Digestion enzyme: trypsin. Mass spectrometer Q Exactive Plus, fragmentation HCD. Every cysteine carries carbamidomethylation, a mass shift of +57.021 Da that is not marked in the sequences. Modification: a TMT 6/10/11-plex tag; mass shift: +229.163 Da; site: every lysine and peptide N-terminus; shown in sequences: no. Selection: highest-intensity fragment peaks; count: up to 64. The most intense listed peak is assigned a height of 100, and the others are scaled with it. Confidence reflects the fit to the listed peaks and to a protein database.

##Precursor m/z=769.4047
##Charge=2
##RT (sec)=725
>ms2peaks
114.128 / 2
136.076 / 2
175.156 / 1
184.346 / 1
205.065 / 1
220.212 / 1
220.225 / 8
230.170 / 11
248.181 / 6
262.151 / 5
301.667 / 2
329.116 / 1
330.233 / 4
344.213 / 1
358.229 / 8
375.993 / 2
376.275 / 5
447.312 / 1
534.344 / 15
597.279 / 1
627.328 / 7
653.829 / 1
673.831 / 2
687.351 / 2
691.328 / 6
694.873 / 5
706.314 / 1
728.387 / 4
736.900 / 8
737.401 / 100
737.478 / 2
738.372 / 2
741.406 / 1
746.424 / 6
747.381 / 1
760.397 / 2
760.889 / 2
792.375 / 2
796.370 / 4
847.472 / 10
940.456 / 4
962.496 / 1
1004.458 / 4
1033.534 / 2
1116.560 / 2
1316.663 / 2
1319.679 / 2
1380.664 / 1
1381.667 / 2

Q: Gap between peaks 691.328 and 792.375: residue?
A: The gap amounts to 101.047; the matching residue is threonine (T) at residue mass 101.048.

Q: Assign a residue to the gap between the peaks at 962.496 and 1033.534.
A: That is a gap of 71.038, so it matches alanine (A) (residue mass 71.037).

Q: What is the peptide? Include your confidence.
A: QM(ox)ADTPDSAK - 99%

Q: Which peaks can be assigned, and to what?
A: 230.170 [intact tag], 330.233 [a1], 358.229 [b1], 376.275 [y1], 447.312 [y2], 534.344 [y3], 627.328 [b4-CH4SO], 691.328 [b4], 737.401 [p-CH4SO++], 746.424 [y5], 760.397 [p-H2O++], 760.889 [p-NH3++], 792.375 [b5], 847.472 [y6], 940.456 [b7-CH4SO], 962.496 [y7], 1004.458 [b7], 1033.534 [y8]

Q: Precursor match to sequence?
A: We calculate m/z 769.4003, so the error is +5.8 ppm.

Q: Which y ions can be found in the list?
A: y1, y2, y3, y5, y6, y7 and y8.